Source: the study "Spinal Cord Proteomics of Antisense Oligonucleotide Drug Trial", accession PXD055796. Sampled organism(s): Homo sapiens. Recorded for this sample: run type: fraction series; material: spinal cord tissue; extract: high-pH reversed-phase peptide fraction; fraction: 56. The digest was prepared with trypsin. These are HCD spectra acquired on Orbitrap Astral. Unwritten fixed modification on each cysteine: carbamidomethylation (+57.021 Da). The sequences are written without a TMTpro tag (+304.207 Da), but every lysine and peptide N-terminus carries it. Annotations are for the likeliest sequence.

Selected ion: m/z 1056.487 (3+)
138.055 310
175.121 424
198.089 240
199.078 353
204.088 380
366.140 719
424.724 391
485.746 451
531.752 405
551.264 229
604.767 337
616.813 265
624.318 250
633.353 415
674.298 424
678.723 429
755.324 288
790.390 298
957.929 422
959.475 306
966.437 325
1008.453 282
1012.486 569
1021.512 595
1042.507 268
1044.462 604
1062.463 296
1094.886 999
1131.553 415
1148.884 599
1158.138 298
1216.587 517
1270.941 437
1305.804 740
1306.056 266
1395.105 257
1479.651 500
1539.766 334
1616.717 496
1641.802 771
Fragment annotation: 175.121 y_1, 633.353 b_3, 674.298 y_11-H2O++, 790.390 y_6, 1008.453 y_8, 1479.651 y_12
Putative peptide: EAQNTCAM[Oxidation]LTTFNEIDMSNIQEMR
ID confidence: 60%
Competing matches: none in contention